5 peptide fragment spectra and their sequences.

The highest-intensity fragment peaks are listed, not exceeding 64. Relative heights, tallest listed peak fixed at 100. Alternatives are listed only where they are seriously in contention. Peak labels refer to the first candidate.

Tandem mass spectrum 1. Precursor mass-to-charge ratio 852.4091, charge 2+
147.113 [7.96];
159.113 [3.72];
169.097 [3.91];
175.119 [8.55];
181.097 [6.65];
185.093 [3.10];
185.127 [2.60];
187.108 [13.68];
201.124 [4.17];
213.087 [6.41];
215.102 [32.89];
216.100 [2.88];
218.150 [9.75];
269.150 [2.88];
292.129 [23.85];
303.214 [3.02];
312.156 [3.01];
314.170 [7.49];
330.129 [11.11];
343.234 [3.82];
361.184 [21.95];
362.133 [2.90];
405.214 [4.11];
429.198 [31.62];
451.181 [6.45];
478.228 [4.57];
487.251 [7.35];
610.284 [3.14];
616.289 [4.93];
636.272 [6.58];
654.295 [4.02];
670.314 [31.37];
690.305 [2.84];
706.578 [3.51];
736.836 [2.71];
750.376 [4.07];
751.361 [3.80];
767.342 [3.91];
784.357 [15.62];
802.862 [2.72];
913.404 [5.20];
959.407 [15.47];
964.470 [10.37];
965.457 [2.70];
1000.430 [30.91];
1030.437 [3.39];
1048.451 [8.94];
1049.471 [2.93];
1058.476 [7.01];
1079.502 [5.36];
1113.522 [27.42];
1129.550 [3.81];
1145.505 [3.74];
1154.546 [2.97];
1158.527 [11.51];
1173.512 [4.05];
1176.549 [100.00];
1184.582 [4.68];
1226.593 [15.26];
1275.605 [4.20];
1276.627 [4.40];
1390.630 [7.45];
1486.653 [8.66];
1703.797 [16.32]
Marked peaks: 147.11 y1, 218.15 y2, 487.25 y5, 751.36 y7, 964.47 y9, 1079.50 y10, 1176.55 y11, 1275.61 y12, 1390.63 y13, 215.10 b2, 314.17 b3, 429.20 b4, 1486.65 b14, 201.12 y2-NH3, 1158.53 y11-H2O, 187.11 a2, 1703.80 parent, 185.09 internal PD-CO, 213.09 internal PD, 312.16 internal DVP, 330.13 internal DVD, 478.23 internal VNIE[+21.9819], 690.31 internal PDVNIE[+21.9819]
Rank 1: VDVDVPDVNIEGPDAK, carrying a sodium ion in place of a proton (+21.982 Da) at an undetermined site
Confidence: probable
Source protein: Neuroblast differentiation-associated protein AHNAK (AHNAK, Q09666); Measured neutral mass: 1702.804 Da

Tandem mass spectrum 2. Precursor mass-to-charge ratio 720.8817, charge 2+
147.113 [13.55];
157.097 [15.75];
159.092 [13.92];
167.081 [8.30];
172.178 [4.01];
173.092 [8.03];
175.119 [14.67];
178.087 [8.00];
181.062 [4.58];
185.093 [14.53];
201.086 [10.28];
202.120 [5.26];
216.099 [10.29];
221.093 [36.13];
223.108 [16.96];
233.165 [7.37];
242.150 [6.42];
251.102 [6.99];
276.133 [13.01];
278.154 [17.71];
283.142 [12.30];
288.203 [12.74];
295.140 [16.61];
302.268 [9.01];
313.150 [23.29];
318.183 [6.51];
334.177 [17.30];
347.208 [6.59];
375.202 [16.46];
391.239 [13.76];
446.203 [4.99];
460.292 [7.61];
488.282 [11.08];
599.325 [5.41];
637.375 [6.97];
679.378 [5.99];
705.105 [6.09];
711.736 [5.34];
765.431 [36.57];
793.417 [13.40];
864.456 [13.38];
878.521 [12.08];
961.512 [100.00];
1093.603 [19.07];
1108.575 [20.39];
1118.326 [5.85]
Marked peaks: 147.11 y1, 278.15 y2, 391.24 y3, 637.38 y5, 765.43 y7, 878.52 y8, 1093.60 y10, 251.10 b2, 223.11 a2, 242.15 internal IGA, 276.13 internal GAF, 295.14 internal PSQ-H2O, 313.15 internal PSQ, 318.18 internal AFV, 375.20 internal GAFV
Rank 1: YSPSQIGAFVLMK
Confidence: confident
Share of listed intensity explained: 35%; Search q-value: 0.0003; Source protein: Stress-70 protein, mitochondrial (HSPA9, P38646); Position in protein: 161-173; Measured neutral mass: 1439.749 Da

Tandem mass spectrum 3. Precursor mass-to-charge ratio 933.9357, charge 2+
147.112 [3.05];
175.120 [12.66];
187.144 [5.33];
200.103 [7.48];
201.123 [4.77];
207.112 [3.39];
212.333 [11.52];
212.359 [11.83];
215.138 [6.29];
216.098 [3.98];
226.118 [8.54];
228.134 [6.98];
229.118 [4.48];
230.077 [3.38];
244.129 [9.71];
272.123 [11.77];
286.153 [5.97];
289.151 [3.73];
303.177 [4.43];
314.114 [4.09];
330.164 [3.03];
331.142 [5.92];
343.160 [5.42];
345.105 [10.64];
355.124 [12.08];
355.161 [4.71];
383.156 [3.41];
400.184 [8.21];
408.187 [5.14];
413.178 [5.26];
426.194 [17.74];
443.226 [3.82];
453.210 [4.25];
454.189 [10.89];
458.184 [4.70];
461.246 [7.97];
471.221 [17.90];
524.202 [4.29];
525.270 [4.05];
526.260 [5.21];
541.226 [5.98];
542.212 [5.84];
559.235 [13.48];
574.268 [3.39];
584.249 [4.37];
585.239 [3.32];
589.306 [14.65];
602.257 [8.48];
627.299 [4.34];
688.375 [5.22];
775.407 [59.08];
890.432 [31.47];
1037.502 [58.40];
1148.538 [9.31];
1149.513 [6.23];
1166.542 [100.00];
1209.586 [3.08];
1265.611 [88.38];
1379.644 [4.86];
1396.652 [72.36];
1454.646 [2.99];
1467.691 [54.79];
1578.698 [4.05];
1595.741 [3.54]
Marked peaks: 175.12 y1, 303.18 y2, 461.25 y4, 589.31 y5, 688.38 y6, 775.41 y7, 890.43 y8, 1037.50 y9, 1166.54 y10, 1265.61 y11, 1396.65 y12, 1467.69 y13, 1595.74 y14, 272.12 b3, 400.18 b4, 471.22 b5, 602.26 b6, 286.15 y2-NH3, 1148.54 y10-H2O, 1149.51 y10-NH3, 383.16 b4-NH3, 453.21 b5-H2O, 454.19 b5-NH3, 584.25 b6-H2O, 585.24 b6-NH3, 244.13 a3, 443.23 a5, 574.27 a6, 200.10 internal QA, 201.12 internal VE-CO, 216.10 internal QS, 228.13 internal VQ, 229.12 internal VE, 331.14 internal QAM
Rank 1: N[+0.9840]GVQAMVEFDSVQSAQR
Confidence: probable
Share of listed intensity explained: 78%; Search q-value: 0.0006; Source protein: Heterogeneous nuclear ribonucleoprotein L (HNRNPL, P14866); Position in protein: 230-246; Measured neutral mass: 1865.857 Da

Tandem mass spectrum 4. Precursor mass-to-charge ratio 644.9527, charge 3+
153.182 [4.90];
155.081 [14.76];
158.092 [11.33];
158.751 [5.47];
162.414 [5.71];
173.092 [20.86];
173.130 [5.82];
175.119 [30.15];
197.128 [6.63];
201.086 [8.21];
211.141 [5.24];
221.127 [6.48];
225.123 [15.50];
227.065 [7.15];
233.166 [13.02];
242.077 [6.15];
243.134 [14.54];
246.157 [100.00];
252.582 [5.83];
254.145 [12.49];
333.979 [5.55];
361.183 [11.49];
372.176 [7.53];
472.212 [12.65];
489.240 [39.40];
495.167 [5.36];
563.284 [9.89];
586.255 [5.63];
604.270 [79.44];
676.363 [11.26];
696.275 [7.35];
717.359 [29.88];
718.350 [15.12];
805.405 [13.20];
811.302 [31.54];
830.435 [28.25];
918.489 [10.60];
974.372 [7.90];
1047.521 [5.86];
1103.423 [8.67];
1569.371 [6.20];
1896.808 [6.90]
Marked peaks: 175.12 y1, 246.16 y2, 361.18 y3, 489.24 y4, 604.27 y5, 717.36 y6, 830.44 y7, 201.09 b2, 696.28 b7, 811.30 b8, 974.37 b9, 1103.42 b10, 158.09 y1-NH3, 472.21 y4-NH3, 586.26 y5-H2O, 173.09 a2, 225.12 internal EL-H2O, 243.13 internal EL
Rank 1: AEDGSVIDYELIDQDAR with an aluminium ion in place of three protons (+23.958 Da) (unlocalised)
Confidence: probable
Source protein: Annexin A2 (ANXA2, P07355); Position in protein: 180-196; Measured neutral mass: 1931.836 Da

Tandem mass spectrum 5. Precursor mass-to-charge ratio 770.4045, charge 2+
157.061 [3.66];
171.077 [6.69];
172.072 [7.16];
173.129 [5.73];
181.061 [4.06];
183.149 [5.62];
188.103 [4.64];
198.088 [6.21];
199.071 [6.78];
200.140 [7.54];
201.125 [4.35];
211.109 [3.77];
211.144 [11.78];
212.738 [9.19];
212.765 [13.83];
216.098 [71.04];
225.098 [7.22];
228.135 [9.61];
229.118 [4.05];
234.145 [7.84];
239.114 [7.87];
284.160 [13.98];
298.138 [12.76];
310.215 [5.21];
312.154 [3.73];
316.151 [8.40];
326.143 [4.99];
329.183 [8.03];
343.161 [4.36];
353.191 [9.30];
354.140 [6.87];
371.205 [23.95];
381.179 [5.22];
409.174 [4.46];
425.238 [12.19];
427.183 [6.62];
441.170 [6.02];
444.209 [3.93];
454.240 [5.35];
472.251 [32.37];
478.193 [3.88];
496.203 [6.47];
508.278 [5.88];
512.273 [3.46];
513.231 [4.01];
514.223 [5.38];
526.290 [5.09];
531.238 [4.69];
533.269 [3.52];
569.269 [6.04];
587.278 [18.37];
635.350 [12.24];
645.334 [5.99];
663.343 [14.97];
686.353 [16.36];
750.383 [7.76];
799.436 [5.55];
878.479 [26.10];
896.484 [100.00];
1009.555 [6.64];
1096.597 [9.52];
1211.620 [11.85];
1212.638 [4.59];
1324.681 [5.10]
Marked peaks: 234.15 y2, 371.21 y3, 472.25 y4, 587.28 y5, 686.35 y6, 799.44 y7, 896.48 y8, 1009.56 y9, 1096.60 y10, 1211.62 y11, 216.10 b2, 329.18 b3, 444.21 b4, 531.24 b5, 353.19 y3-H2O, 454.24 y4-H2O, 569.27 y5-H2O, 878.48 y8-H2O, 198.09 b2-H2O, 199.07 b2-NH3, 312.15 b3-NH3, 427.18 b4-NH3, 513.23 b5-H2O, 188.10 a2, 173.13 internal SL-CO, 183.15 internal LP-CO, 200.14 internal NL-CO, 201.13 internal SL, 211.14 internal LP, 225.10 internal HS, 228.14 internal NL, 229.12 internal LD, 239.11 internal TH, 298.14 internal LDS-H2O, 310.22 internal PLV, 316.15 internal LDS, 343.16 internal NLD, 354.14 internal DTH, 425.24 internal PLVD, 441.17 internal DTHS, 526.29 internal PLVDT, 663.34 internal PLVDTH
Rank 1: TNLDSLPLVDTHSK
Confidence: confident
Share of listed intensity explained: 79%; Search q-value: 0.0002; Source protein: Vimentin (VIM, P08670); Position in protein: 426-439; Measured neutral mass: 1538.794 Da

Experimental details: organism=Homo sapiens. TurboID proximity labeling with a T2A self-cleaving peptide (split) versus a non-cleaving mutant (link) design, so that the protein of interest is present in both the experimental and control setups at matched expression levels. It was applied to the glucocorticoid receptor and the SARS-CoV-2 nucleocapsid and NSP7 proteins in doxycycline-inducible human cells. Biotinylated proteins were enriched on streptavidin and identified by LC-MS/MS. For digestion, trypsin was used. The mass spectrometer used for acquisition was Q Exactive HF. The peak lists were processed by MaxQuant, which moves fragments of known charge to their 1+ m/z.